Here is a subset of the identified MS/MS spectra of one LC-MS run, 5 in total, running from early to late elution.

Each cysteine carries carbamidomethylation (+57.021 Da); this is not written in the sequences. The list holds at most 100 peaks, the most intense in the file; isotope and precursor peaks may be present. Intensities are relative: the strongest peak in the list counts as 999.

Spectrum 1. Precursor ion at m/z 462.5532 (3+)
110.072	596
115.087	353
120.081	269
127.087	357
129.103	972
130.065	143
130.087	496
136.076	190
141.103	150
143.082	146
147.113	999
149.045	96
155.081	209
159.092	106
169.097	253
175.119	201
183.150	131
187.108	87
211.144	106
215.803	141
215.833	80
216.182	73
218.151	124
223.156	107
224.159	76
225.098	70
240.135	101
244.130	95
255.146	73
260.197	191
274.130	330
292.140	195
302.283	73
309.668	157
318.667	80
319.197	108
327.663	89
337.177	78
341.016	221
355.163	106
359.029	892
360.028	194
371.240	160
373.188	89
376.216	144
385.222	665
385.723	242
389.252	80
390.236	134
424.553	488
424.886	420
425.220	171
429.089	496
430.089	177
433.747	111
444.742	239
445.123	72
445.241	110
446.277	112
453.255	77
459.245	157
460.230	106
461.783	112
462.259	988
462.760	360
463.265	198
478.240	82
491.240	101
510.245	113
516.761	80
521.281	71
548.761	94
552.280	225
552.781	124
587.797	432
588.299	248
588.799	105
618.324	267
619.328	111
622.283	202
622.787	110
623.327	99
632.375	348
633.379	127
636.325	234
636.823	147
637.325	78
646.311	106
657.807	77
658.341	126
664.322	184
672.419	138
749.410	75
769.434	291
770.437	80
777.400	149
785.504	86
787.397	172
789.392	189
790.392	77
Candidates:
#1 AAFDGHESAEPVR - 99%
Calculated monoisotopic mass: 1384.6371 Da | Error: +0.5 ppm | Intensity explained: 13% | Source protein: Heat shock protein 70 (Hsp, D7FKB7) | Measured neutral mass: 1384.638 Da
Explained peaks: immonium H 110.072, a2 115.087, immonium F 120.081, y11++ 622.283, y1 175.119, y7 787.397, y3 371.240, b2 143.082, y6 658.341, y11++ iso1 622.787, y9++ 491.240, y10++ 548.761, y12++ 657.807
Likely co-fragmented peptide: GPHSVWLK, 2+, precursor 462.26. Ions: y1 147.113, b2 155.081, y2 260.197, b3 292.140, y3 446.277, b5 478.240, y5 632.375, b6 664.322, y6 769.434, b7 777.400

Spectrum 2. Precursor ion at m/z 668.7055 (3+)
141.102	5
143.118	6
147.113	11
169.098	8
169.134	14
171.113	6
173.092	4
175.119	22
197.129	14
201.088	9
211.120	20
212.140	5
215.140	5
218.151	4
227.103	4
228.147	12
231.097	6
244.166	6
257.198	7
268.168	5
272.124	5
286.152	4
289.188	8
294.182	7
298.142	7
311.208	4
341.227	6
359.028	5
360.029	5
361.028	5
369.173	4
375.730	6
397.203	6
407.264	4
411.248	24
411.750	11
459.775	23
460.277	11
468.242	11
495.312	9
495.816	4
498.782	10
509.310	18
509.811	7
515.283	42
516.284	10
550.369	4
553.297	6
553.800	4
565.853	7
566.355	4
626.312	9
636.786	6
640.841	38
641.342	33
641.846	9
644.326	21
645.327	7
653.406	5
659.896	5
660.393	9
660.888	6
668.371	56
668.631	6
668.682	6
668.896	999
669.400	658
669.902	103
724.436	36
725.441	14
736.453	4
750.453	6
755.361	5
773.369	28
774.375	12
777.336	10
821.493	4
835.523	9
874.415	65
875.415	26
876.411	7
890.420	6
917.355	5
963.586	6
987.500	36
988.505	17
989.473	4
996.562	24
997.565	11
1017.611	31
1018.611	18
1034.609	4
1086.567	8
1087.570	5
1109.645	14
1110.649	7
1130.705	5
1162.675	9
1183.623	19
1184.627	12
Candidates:
#1 KKPVAEAPPVITEEPEAAK - 99%
Calculated monoisotopic mass: 2003.0939 Da | Error: +0.4 ppm | Intensity explained: 26% | Source protein: Uncharacterized protein (Esi_0159_0041, D7FLE5) | Measured neutral mass: 2003.095 Da
Explained peaks: y8 874.415, y5 515.283, y12++ 640.841, y9 987.500, b7 724.436, y12++ iso1 641.342, b10 1017.611, y7 773.369, y8 iso1 875.415, b8++ 411.248, b9++ 459.775, y6 644.326, y11 1183.623, b10 iso1 1018.611, b10++ 509.310, y9 iso1 988.505, PV internal 197.129, PV-CO internal 169.134, b7 iso1 725.441, y11 iso1 1184.627, y7 iso1 774.375, y1 147.113, b8++ iso1 411.750, b9++ iso1 460.277, y5 iso1 516.284, y12++ iso2 641.846, y6-H2O 626.312, AE internal 201.088, AP internal 169.098, y3 289.188, y10 1086.567, EAP internal 298.142, b10++ iso1 509.811, b2 257.198, b11++ 565.853, y6 iso1 645.327, y8 iso2 876.411, PPV internal 294.182, VA internal 171.113, TE internal 231.097, VA-CO internal 143.118, b11 1130.705, AEA internal 272.124, y10 iso1 1087.570, IT internal 215.140, AP-CO internal 141.102, y7-H2O 755.361, PVA internal 268.168, b8 821.493, EP internal 227.103, PPVI internal 407.264, AE-CO internal 173.092, y2 218.151, b11++ iso1 566.355
Likely co-fragmented peptide: ARLPANLVQAQR, 2+, precursor 668.89. Ions: y1 175.119, b2 228.147, y9 996.562, b10 1034.609, y10 1109.645, b11 1162.675

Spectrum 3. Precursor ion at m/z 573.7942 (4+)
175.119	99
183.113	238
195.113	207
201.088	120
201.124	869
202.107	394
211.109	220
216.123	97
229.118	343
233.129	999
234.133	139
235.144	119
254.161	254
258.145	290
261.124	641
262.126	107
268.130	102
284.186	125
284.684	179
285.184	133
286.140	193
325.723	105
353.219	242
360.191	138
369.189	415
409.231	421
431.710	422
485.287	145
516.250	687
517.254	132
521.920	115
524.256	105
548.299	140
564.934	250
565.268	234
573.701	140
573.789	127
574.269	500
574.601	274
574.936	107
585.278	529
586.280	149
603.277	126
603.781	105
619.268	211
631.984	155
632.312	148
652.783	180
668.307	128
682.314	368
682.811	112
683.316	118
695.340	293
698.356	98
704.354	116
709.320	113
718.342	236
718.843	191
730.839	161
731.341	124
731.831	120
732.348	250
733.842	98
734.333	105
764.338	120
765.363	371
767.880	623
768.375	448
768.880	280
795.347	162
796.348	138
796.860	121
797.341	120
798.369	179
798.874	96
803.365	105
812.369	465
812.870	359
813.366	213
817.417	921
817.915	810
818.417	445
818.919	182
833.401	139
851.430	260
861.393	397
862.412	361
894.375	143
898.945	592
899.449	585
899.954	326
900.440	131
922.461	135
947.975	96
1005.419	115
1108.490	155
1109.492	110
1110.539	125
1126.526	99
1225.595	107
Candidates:
#1 EVGIPYVVVRPCGLNDDHPR - 99%
Calculated monoisotopic mass: 2291.1481 Da | Error: -0.2 ppm | Intensity explained: 36% | Source protein: NAD(P)-binding domain-containing protein (Esi_0120_0054, D7FIH3) | Measured neutral mass: 2291.148 Da
Explained peaks: y14++ 817.417, a2 201.124, y14++ iso1 817.915, y13++ 767.880, y15++ 898.945, y15++ iso1 899.449, y13++ iso1 768.375, y14++ iso2 818.417, y3 409.231, b2 229.118, y15++ iso2 899.954, a3 258.145, y13++ iso2 768.880, y2-H2O 254.161, y12++ 718.342, b2-H2O 211.109, b3 286.140, y12++ iso1 718.843, y14++ iso3 818.919, y16+++ 631.984, PYV internal 360.191, y4 524.256, b3-H2O 268.130, y1 175.119

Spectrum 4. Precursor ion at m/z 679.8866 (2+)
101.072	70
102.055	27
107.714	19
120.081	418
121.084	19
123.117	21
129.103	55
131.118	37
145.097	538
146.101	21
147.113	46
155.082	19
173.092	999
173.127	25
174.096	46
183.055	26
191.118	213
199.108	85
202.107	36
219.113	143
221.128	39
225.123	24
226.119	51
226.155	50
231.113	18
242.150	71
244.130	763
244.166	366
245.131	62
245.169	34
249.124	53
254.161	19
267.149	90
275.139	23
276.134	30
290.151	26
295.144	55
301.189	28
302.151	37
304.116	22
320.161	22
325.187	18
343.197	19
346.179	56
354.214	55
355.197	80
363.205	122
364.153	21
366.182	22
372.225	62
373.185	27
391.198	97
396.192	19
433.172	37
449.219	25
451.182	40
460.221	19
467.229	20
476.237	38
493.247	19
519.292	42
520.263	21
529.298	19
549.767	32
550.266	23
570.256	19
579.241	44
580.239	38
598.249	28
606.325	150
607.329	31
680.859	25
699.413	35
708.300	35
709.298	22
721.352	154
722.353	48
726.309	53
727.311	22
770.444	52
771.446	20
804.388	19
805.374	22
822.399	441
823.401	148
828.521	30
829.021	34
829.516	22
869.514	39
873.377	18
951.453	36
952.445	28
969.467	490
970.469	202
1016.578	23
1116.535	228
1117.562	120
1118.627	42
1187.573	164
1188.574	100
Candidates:
#1 IQTFVAGIVEGPK - 90%
Calculated monoisotopic mass: 1357.7606 Da | Error: -1.4 ppm | Intensity explained: 16% | Source protein: Uncharacterized protein (Esi_0046_0111, D7G1Z4) | Measured neutral mass: 1357.759 Da
Explained peaks: immonium F 120.081, y2 244.166, b2 242.150, immonium Q 101.072, y1-H2O 129.103, y8 770.444, y2-H2O 226.155, y1 147.113, y9 869.514, y2 iso1 245.169, y3 301.189, immonium E 102.055, b2-NH3 225.123, y10 1016.578, y8 iso1 771.446, y5 529.298, immonium F iso1 121.084, b3 343.197, b3-H2O 325.187
Likely co-fragmented peptide: TAAFFTDSFQPK, 2+, precursor 680.33. Ions: b2 173.092, b3 244.130, y3 372.225, b4 391.198, y4 519.292, y5 606.325, y6 721.352, y7 822.399, y8 969.467, y9 1116.535, y10 1187.573

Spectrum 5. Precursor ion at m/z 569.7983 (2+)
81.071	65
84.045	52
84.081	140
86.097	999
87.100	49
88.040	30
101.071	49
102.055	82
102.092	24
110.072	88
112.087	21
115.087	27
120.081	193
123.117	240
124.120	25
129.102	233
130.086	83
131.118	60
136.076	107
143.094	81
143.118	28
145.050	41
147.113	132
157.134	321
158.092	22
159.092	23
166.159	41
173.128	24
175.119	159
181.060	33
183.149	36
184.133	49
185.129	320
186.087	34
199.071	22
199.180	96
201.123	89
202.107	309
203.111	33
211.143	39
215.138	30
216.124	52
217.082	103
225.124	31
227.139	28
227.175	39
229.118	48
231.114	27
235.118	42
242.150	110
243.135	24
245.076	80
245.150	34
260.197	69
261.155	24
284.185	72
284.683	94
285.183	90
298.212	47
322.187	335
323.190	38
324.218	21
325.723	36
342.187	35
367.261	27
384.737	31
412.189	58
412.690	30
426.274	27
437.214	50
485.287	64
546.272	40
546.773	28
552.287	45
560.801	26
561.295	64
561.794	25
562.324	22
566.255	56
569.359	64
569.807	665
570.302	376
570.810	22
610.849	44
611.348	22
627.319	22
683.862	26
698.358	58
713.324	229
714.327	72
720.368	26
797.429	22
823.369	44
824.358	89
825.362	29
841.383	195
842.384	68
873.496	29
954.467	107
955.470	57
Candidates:
#1 ALIQFEDFR - 99%
Calculated monoisotopic mass: 1137.5819 Da | Error: +0.2 ppm | Intensity explained: 48% | Measured neutral mass: 1137.582 Da
Explained peaks: immonium L/I 86.097, y2 322.187, a2 157.134, b2 185.129, y5 713.324, y6 841.383, immonium F 120.081, y1 175.119, IQ internal 242.150, y7 954.467, ED-CO internal 217.082, LI-CO internal 199.180, y6-NH3 824.358, immonium E 102.055, ED internal 245.076, y5 iso1 714.327, y6 iso1 842.384, y6-H2O++ 412.189, y7 iso1 955.470, y4 566.255, immonium E-H2O 84.045, y3 437.214, immonium L/I iso1 87.100, immonium Q 101.071, b3 298.212, y6-H2O 823.369, LI internal 227.175, y2 iso1 323.190, immonium D 88.040, y6-H2O++ iso1 412.690, y6-NH3 iso1 825.362, b4 426.274, y1-NH3 158.092, immonium R-NH3 112.087

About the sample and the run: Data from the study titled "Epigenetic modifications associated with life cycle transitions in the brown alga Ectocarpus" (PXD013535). The biological source of the sample is Ectocarpus siliculosus. Recorded for this sample: strain: Ec32; material: histones from isolated nuclei; extract: acid-extracted histones, SDS-PAGE gel band, protease digest. Cleaved with trypsin. Acquisition details: instrument Q Exactive HF-X, fragmentation HCD.